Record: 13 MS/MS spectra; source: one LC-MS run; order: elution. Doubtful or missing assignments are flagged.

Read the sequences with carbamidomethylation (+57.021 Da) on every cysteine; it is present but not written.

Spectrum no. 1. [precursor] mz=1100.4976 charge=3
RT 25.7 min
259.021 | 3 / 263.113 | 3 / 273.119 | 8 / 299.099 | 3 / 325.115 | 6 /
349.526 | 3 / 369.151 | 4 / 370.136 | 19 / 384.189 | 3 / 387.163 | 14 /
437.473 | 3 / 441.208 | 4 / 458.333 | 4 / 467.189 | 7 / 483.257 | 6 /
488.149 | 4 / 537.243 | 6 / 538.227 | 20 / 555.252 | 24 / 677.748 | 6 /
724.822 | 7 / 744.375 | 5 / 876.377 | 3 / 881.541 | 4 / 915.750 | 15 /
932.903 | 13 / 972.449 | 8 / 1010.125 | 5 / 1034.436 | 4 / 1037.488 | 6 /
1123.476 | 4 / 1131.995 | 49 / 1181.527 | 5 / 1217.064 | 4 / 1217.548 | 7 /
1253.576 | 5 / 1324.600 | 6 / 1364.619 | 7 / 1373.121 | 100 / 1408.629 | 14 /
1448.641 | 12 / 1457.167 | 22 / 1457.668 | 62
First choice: SGGANPAPGSAAVPVSNNTSN(deam)SSPSSSGN(deam)RSPNDR (0.45); or SGGANPAPGSAAVPVSN(deam)NTSNSSPSSSGN(deam)RSPNDR (0.40)
Source protein: N-acetylmuramoyl-L-alanine amidase (amiA, P73736)
Organism: Synechocystis sp.
Labelled peaks (top candidate): b4+ = 273.119, b5-H2O+ = 369.151, b5-NH3+ = 370.136, int(PGSAA) = 384.189, b5+ = 387.163, b6-NH3+ = 467.189, int(PGSAAV) = 483.257, b7-H2O+ = 537.243, b7-NH3+ = 538.227, b7+ = 555.252, y14++ = 724.822, y6+ = 744.375, y17++ = 876.377, y22-NH3++ = 1123.476, y22++ = 1131.995, y23++ = 1181.527, y27++ = 1324.600, y28++ = 1373.121, y29++ = 1408.629, y14+ = 1448.641, y30++ = 1457.167, y30++ isotope = 1457.668

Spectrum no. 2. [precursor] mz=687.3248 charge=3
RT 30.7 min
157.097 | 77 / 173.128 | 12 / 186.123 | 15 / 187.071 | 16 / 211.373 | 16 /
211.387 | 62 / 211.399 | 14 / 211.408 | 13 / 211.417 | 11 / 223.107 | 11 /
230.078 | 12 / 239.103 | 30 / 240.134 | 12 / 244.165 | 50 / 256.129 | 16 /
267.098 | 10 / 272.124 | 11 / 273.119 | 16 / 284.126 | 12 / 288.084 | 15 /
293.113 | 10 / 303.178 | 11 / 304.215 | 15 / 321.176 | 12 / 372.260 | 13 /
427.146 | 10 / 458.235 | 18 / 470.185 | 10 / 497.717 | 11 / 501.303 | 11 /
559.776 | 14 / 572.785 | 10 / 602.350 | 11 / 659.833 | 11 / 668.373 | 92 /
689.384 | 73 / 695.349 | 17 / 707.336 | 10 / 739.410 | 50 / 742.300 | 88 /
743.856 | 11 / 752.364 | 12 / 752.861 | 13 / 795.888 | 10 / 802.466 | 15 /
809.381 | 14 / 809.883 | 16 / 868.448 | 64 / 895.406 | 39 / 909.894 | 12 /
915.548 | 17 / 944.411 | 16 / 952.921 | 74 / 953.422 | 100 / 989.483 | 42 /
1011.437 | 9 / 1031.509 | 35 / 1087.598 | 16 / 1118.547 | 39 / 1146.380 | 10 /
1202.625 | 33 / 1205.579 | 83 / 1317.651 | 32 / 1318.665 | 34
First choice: (+26)-QEGESGQISSYEAPIHSSK (0.90)
Calculated monoisotopic mass: 2058.9494 Da
Source protein: Large ribosomal subunit protein uL24 (rplX, P73309)
Organism: Synechocystis sp.
Labelled peaks: a2+ = 256.129, b2-NH3+ = 267.098, int(SGQ) = 273.119, b2+ = 284.126, y3+ = 321.176, y4+ = 458.235, b4+ = 470.185, y10++ = 559.776, y12++ = 659.833, y6+ = 668.373, y7+ = 739.410, b7+ = 742.300, y14-NH3++ = 743.856, y14++ = 752.364, y14++ isotope = 752.861, y15++ = 795.888, y8+ = 868.448, b10-H2O+ = 1011.437, y9+ = 1031.509, y10+ = 1118.547, y11+ = 1205.579, y12+ = 1318.665

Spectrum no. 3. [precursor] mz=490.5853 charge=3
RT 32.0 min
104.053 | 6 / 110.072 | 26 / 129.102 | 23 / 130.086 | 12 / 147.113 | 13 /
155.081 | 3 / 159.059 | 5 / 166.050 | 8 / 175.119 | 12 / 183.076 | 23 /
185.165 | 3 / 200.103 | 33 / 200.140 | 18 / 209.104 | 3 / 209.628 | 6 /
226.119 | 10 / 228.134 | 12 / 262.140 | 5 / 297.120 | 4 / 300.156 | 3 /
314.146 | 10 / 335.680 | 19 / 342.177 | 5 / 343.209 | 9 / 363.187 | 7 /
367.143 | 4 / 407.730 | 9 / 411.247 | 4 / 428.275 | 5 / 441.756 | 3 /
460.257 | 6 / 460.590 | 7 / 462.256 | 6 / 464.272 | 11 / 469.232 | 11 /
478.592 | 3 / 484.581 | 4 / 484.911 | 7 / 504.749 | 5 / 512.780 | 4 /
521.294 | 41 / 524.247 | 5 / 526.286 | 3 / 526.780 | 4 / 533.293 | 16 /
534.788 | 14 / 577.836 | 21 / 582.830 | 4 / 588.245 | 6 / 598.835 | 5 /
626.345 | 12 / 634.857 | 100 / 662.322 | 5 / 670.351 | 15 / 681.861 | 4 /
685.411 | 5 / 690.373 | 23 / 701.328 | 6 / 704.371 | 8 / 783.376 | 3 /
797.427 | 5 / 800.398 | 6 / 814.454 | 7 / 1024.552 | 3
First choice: (fo)-MNKGELVHAVTDK (0.80)
Labelled peaks: Imm-M = 104.053, Imm-H = 110.072, y1-H2O+ = 129.102, y1-NH3+ = 130.086, y1+ = 147.113, y2+ = 262.140, int(GEL) = 300.156, y6++ = 335.680, y3+ = 363.187, y8++ = 441.756, y4+ = 462.256, b8++ = 469.232, parent-H2O+++ = 484.581, parent-NH3+++ = 484.911, b9++ = 504.749, y5+ = 533.293, y10++ = 534.788, b5+ = 588.245, y11++ = 598.835, b12++ = 662.322, y6+ = 670.351, b6+ = 701.328, b7-NH3+ = 783.376, b7+ = 800.398

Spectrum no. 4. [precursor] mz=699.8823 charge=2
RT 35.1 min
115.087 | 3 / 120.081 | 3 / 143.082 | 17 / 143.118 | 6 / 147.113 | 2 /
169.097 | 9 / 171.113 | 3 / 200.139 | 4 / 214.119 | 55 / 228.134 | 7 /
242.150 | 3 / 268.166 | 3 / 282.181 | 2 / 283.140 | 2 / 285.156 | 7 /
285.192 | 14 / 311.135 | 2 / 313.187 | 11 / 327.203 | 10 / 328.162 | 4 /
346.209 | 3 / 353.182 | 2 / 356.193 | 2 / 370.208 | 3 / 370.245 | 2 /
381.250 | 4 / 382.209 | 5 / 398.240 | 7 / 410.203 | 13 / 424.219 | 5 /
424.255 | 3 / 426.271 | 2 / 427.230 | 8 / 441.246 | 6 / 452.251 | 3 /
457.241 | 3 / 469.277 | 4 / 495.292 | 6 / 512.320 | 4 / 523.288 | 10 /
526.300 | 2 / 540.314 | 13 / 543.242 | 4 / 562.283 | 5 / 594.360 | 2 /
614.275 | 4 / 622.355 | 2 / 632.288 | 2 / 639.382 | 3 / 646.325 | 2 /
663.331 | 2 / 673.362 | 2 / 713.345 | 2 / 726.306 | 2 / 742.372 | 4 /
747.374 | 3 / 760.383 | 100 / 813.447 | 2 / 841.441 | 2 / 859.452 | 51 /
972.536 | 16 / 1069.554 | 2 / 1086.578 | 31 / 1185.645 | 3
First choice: AAAVNIVPTST(fo)GAAK (0.65); or AAAVNIVPTS(fo)TGAAK (0.25)
Source protein: Glyceraldehyde-3-phosphate dehydrogenase 2 (gap2, P80505)
Organism: Synechocystis sp.
Labelled peaks (top candidate): a2+ = 115.087, b2+ = 143.082, int(AV-CO) = 143.118, y1+ = 147.113, int(AV) = 171.113, y2-H2O+ = 200.139, b3+ = 214.119, int(NI) = 228.134, int(AAV) = 242.150, int(AVN) = 285.156, a4+ = 285.192, b4+ = 313.187, int(VNI) = 327.203, y4+ = 346.209, int(AAVN) = 356.193, int(AVNI) = 398.240, b5-NH3+ = 410.203, int(NIVP) = 424.255, int(VNIV) = 426.271, b5+ = 427.230, y5-H2O+ = 457.241, a6+ = 512.320, b6-NH3+ = 523.288, b6+ = 540.314, int(PTST(fo)GA) = 543.242, y6+ = 562.283, b7-NH3+ = 622.355, b7+ = 639.382, y7+ = 663.331, y8-H2O+ = 742.372, y8+ = 760.383, y9-H2O+ = 841.441, y9+ = 859.452, y10+ = 972.536, y11-NH3+ = 1069.554, y11+ = 1086.578, y12+ = 1185.645

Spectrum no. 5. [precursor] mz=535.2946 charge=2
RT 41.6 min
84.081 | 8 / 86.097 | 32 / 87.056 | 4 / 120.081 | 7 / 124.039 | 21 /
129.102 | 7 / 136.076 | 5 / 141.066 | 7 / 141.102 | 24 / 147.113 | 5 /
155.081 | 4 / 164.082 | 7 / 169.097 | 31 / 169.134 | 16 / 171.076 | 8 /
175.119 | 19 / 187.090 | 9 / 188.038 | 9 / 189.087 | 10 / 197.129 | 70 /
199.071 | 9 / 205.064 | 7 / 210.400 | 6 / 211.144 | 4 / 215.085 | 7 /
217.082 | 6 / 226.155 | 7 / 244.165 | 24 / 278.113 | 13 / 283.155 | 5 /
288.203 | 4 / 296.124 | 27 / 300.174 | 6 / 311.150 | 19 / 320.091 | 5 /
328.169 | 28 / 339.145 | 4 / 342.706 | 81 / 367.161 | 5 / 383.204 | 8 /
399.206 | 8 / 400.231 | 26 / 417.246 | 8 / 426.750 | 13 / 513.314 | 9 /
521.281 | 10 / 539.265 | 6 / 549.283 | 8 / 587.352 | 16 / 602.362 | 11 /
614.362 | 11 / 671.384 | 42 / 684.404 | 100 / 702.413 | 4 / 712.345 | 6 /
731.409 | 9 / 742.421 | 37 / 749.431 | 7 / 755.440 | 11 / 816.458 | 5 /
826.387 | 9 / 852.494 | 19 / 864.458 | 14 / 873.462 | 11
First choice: (+26)-LGMAGTIPGAR (0.85)
Calculated monoisotopic mass: 1068.5750 Da
Source protein: Small ribosomal subunit protein uS4 (rpsD, P48939)
Organism: Synechocystis sp.
Labelled peaks: Imm-L/I = 86.097, a2+ = 169.134, y1+ = 175.119, b2+ = 197.129, a3+ = 300.174, b3+ = 328.169, y4-NH3+ = 383.204, b4+ = 399.206, y4+ = 400.231, y5+ = 513.314, b6-H2O+ = 539.265, y6+ = 614.362, y7+ = 671.384, y8+ = 742.421, y9+ = 873.462

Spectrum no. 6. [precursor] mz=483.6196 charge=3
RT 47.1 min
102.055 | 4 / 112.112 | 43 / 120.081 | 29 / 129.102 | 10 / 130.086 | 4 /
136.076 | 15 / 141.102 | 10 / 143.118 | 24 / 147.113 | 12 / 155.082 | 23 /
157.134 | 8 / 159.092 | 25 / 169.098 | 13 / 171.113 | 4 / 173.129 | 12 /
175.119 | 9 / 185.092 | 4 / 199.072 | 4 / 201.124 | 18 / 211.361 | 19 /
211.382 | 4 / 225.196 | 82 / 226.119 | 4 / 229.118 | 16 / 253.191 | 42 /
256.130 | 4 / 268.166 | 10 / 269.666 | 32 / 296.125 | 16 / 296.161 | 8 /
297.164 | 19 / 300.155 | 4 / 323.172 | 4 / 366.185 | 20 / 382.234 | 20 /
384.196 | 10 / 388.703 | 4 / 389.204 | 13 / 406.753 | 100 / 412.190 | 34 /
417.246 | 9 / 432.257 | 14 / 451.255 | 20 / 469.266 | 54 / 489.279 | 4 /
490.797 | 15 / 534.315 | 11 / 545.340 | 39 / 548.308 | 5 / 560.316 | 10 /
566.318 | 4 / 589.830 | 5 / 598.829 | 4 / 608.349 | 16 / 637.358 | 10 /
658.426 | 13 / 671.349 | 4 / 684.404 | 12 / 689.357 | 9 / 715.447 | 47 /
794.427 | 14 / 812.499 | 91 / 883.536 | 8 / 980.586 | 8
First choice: (+26)-LLESPAPGIIERK (0.90)
Calculated monoisotopic mass: 1447.8399 Da
Source protein: ATP synthase subunit alpha (atpA, P27179)
Organism: Synechocystis sp.
Labelled peaks: Imm-E = 102.055, a1+ = 112.112, y1-H2O+ = 129.102, y1-NH3+ = 130.086, int(PA-CO) = 141.102, int(GI-CO) = 143.118, y1+ = 147.113, int(PG) = 155.082, int(PA) = 169.098, int(GI) = 171.113, int(SP) = 185.092, a2+ = 225.196, int(APG) = 226.119, b2+ = 253.191, int(SPA) = 256.130, int(PGI) = 268.166, int(PAPG) = 323.172, b3+ = 382.234, y7++ = 406.753, y3+ = 432.257, b4-H2O+ = 451.255, b4+ = 469.266, y9++ = 490.797, y10++ = 534.315, y4+ = 545.340, b5-H2O+ = 548.308, b5+ = 566.318, y11-H2O++ = 589.830, y11++ = 598.829, b6+ = 637.358, y5+ = 658.426, y6+ = 715.447, y7+ = 812.499, y8+ = 883.536, y9+ = 980.586

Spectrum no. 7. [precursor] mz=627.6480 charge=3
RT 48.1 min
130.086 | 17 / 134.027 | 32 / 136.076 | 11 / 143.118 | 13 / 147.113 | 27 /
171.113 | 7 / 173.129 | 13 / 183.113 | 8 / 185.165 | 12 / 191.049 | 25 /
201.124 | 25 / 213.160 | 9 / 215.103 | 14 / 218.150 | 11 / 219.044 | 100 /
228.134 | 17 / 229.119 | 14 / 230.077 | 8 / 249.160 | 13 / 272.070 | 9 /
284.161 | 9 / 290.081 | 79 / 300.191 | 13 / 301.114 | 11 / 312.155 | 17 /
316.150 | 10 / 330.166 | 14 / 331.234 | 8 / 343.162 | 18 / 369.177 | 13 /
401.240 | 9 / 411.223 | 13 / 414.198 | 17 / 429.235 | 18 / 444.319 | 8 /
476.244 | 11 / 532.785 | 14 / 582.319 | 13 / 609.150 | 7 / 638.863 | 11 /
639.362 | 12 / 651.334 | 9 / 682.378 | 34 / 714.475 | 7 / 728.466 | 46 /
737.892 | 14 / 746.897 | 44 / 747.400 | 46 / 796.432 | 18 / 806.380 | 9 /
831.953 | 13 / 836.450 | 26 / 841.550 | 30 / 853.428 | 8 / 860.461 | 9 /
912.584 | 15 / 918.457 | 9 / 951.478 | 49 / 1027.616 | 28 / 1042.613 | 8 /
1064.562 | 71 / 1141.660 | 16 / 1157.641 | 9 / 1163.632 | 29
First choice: CGAVESLVIDGKEEFVK at M+1 (0.90)
Molecular formula: C82H134N20O28S
Calculated monoisotopic mass: 1878.9397 Da
Source protein: Argininosuccinate synthase (argG, P77973)
Organism: Synechocystis sp.
Labelled peaks: y1-NH3+ = 130.086, y1+ = 147.113, int(GAV) = 228.134, int(SLV) = 300.191, int(ESL-H2O) = 312.155, int(VES) = 316.150, int(ESL) = 330.166, int(VESL) = 429.235, y8++ = 476.244, y9++ = 532.785, y10++ = 582.319, y11++ = 638.863, y11++ isotope = 639.362, y5+ = 651.334, y12++ = 682.378, y13-H2O++ = 737.892, y13++ = 746.897, y13++ isotope = 747.400, y14++ = 796.432, y15++ = 831.953, y7+ = 836.450, y16++ = 860.461, y8+ = 951.478, y9+ = 1064.562, y10+ = 1163.632

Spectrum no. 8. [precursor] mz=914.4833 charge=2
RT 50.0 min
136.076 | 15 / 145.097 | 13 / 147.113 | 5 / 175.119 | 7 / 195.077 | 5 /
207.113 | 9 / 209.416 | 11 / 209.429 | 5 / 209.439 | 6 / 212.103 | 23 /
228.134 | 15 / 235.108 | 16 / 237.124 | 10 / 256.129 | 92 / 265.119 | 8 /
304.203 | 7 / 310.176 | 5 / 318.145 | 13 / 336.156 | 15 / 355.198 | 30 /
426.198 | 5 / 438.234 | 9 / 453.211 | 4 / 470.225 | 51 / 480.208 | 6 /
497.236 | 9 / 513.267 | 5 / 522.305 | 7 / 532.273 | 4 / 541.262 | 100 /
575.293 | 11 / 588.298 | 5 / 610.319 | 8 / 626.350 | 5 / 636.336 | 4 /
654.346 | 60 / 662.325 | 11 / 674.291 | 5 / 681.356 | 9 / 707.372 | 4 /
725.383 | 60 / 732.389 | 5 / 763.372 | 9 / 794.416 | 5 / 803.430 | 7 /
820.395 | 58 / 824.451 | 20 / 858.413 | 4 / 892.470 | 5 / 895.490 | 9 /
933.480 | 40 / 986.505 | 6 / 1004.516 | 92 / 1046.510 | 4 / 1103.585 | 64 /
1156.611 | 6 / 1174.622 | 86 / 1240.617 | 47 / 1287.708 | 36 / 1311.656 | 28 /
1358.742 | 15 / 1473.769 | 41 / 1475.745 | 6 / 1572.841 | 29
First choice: (+26)-TQVDALAVAIGTSHGAYK (0.90)
Calculated monoisotopic mass: 1826.9527 Da
Source protein: Fructose-bisphosphate aldolase class 2 (fbaA, Q55664)
Organism: Synechocystis sp.
Labelled peaks: Imm-Y = 136.076, y1+ = 147.113, int(AY-CO) = 207.113, a2+ = 228.134, int(AY) = 235.108, b2+ = 256.129, y2+ = 310.176, b3+ = 355.198, y4+ = 438.234, b4+ = 470.225, a5+ = 513.267, b5+ = 541.262, y5+ = 575.293, a6+ = 626.350, b6-H2O+ = 636.336, b6+ = 654.346, y6+ = 662.325, b7-H2O+ = 707.372, b7+ = 725.383, y7+ = 763.372, y8+ = 820.395, b8+ = 824.451, b9+ = 895.490, y9+ = 933.480, y10-H2O+ = 986.505, y10+ = 1004.516, y11+ = 1103.585, y12-H2O+ = 1156.611, y12+ = 1174.622, y13+ = 1287.708, y14+ = 1358.742, y15+ = 1473.769, y16+ = 1572.841

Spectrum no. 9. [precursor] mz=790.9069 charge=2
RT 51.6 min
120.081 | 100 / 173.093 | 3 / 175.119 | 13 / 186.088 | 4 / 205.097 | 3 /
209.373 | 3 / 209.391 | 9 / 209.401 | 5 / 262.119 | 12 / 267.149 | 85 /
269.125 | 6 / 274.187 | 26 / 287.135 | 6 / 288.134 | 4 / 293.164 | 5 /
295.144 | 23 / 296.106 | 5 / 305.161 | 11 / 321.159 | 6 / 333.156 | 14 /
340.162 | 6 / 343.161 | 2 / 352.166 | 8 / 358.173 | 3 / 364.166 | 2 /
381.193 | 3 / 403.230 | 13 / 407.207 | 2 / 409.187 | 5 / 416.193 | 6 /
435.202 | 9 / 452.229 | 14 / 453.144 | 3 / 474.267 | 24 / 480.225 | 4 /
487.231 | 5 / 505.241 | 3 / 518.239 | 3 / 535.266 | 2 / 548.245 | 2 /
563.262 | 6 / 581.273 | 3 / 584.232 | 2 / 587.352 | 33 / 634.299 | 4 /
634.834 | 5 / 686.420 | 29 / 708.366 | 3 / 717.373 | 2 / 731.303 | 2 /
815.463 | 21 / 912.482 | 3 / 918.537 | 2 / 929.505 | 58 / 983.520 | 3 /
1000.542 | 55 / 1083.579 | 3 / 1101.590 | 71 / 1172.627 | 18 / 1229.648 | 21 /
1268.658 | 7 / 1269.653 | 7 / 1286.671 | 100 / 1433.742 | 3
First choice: FFGGATANEVLAEVR (0.99)
Molecular formula: C71H109N19O22
Calculated monoisotopic mass: 1579.7995 Da
Source protein: Ribulose bisphosphate carboxylase small subunit (cbbS, P54206)
Organism: Synechocystis sp.
Termini: one end was not made by the enzyme
Labelled peaks: Imm-F = 120.081, int(AT) = 173.093, y1+ = 175.119, int(AN) = 186.088, int(FG) = 205.097, int(FGG) = 262.119, a2+ = 267.149, int(TAN-H2O) = 269.125, y2+ = 274.187, int(TAN) = 287.135, b2+ = 295.144, int(FGGA) = 333.156, int(NEV) = 343.161, b3+ = 352.166, int(ATAN) = 358.173, a4+ = 381.193, y3+ = 403.230, b4+ = 409.187, a5+ = 452.229, y4+ = 474.267, b5+ = 480.225, b6-H2O+ = 563.262, b6+ = 581.273, y5+ = 587.352, b7-H2O+ = 634.299, y13-H2O++ = 634.834, y6+ = 686.420, y14-H2O++ = 708.366, y14++ = 717.373, y7+ = 815.463, y8-NH3+ = 912.482, y8+ = 929.505, y9-NH3+ = 983.520, y9+ = 1000.542, y10-H2O+ = 1083.579, y10+ = 1101.590, y11+ = 1172.627, y12+ = 1229.648, y13-H2O+ = 1268.658, y13-NH3+ = 1269.653, y13+ = 1286.671, y14+ = 1433.742

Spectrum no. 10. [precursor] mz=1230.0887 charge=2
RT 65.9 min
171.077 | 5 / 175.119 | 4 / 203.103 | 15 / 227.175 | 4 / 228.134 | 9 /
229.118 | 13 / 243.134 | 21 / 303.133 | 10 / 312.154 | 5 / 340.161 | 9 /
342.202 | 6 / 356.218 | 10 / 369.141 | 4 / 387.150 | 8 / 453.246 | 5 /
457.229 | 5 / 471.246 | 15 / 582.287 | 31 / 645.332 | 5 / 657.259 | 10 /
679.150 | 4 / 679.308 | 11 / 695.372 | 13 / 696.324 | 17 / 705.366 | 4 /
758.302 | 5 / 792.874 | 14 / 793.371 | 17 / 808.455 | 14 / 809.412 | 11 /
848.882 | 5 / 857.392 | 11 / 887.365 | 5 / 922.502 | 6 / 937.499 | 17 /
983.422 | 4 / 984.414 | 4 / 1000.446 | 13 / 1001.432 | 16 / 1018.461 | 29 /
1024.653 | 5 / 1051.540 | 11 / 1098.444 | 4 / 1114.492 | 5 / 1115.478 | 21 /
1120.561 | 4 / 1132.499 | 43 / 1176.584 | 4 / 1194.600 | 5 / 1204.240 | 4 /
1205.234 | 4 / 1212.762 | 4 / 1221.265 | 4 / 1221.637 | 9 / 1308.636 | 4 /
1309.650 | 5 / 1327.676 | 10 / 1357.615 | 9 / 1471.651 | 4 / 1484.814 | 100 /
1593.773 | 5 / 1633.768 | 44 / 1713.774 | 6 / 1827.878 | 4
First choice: N(deam)AGGNNQTFINPGANLELIESTSP (0.35); or NAGGN(deam)NQTFINPGANLELIESTSP (0.25); or NAGGNN(deam)QTFINPGANLELIESTSP (0.20); or NAGGNNQ(deam)TFINPGANLELIESTSP (0.05)
Source protein: Sll1837 protein (sll1837, P73107)
Organism: Synechocystis sp.
Labelled peaks (top candidate): y2+ = 203.103, int(NPGA) = 340.161, int(LEL) = 356.218, int(PGANL) = 453.246, int(PGANLE) = 582.287, b7+ = 657.259, b8+ = 758.302, b9-H2O+ = 887.365, b10-H2O+ = 1000.446, b10-NH3+ = 1001.432, b10+ = 1018.461, b11-H2O+ = 1114.492, b11-NH3+ = 1115.478, b11+ = 1132.499, y13-H2O+ = 1309.650, y13+ = 1327.676, b14+ = 1357.615, b15+ = 1471.651, b17+ = 1713.774

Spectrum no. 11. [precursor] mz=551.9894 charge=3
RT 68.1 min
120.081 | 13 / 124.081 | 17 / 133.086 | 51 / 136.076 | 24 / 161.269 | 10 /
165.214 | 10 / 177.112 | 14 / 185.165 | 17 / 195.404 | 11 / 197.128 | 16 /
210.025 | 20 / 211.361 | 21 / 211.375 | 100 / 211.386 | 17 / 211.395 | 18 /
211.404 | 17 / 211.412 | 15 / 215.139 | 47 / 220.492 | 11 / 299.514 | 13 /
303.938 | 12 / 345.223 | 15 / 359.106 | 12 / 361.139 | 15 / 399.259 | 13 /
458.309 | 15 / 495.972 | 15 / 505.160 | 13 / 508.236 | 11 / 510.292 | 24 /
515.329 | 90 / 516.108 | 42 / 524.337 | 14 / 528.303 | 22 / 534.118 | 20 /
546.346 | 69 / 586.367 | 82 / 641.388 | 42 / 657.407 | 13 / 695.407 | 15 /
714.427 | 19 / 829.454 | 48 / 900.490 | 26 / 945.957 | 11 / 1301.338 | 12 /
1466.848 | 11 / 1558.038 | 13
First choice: ELITALIAN(deam)GAAGLVAR (0.90)
Molecular formula: C73H128N20O23
Calculated monoisotopic mass: 1652.9461 Da
Source protein: Slr1275 protein (slr1275, P74187)
Organism: Synechocystis sp.
Labelled peaks: a2+ = 215.139, y3+ = 345.223, int(LITA) = 399.259, y4+ = 458.309, b5-H2O+ = 510.292, y5+ = 515.329, b5+ = 528.303, y6+ = 586.367, b6+ = 641.388, y7+ = 657.407, y8+ = 714.427, y9+ = 829.454, y10+ = 900.490

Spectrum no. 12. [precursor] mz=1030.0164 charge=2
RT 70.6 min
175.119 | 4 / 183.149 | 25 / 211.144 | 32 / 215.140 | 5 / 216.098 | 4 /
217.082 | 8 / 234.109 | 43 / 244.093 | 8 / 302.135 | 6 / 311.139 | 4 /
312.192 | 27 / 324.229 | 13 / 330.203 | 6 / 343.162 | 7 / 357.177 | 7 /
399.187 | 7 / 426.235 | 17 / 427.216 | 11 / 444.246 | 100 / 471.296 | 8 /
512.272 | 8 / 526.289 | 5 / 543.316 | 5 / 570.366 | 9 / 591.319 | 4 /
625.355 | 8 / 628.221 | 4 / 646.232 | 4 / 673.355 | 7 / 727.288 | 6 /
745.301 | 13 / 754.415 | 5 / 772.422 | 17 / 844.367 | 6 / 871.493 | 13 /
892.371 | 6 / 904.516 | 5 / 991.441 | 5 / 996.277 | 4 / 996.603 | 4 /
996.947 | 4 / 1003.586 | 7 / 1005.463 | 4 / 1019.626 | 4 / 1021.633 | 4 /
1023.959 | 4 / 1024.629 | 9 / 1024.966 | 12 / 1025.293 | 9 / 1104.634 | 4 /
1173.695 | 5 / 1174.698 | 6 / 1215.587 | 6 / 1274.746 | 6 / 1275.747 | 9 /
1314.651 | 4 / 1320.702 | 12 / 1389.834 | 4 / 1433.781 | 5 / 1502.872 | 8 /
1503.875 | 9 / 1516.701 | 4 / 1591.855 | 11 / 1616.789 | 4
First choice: SDVPILFVGTDEAGDVPLTN (0.90)
Molecular formula: C91H143N21O33
Calculated monoisotopic mass: 2058.0157 Da
Source protein: Sll1891 protein (sll1891, P74109)
Organism: Synechocystis sp.
Termini: one end was not made by the enzyme
Labelled peaks: int(PI-CO) = 183.149, int(PI) = 211.144, int(LT) = 215.140, y2-H2O+ = 216.098, y2-NH3+ = 217.082, y2+ = 234.109, int(AGD) = 244.093, b3+ = 302.135, int(PLT) = 312.192, int(PIL) = 324.229, int(AGDV) = 343.162, b4+ = 399.187, y4-H2O+ = 426.235, y4-NH3+ = 427.216, y4+ = 444.246, int(PILF) = 471.296, b5+ = 512.272, y5-NH3+ = 526.289, y5+ = 543.316, int(PILFV) = 570.366, b6+ = 625.355, b7-H2O+ = 754.415, b7+ = 772.422, b8+ = 871.493

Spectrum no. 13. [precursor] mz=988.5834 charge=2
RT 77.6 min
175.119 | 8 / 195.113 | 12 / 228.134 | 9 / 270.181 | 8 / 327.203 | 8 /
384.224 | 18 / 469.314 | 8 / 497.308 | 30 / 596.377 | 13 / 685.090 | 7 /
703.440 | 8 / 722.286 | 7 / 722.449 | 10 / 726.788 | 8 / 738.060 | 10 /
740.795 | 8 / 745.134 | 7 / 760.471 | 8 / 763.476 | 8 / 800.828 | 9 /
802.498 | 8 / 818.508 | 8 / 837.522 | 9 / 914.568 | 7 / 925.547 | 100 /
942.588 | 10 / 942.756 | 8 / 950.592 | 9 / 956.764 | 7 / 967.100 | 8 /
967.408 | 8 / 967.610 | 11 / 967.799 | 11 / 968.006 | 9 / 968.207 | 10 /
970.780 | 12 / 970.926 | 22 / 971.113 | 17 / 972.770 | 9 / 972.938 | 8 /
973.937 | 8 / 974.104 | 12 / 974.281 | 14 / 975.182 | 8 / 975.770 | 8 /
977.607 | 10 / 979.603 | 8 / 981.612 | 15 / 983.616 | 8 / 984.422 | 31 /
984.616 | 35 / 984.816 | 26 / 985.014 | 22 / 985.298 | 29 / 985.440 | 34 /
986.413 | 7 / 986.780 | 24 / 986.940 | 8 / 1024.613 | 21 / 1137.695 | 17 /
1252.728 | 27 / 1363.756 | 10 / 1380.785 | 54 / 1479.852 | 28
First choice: K(fo)INLVQDLVPILEQVAR (0.90)
Molecular formula: C89H154N24O26
Calculated monoisotopic mass: 1975.1466 Da
Source protein: Chaperonin GroEL 1 (groEL1, Q05972)
Organism: Synechocystis sp.
Labelled peaks: y1+ = 175.119, b2+ = 270.181, int(NLV) = 327.203, b3+ = 384.224, a4+ = 469.314, b4+ = 497.308, b5+ = 596.377, y8+ = 925.547, y9+ = 1024.613, y10+ = 1137.695, y11+ = 1252.728, y12-NH3+ = 1363.756, y12+ = 1380.785, y13+ = 1479.852

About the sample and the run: Organism: Synechocystis sp. PCC 6803 substr. GT-I. Sample conditions: strain: PCC 6803 substrain GT-I; material: cells; medium: BG-11; setting: turbidostat photobioreactor, artificial day-night light regime, 7% CO2. For digestion, trypsin was used. The spectra come from Q Exactive HF, and fragmentation was by HCD.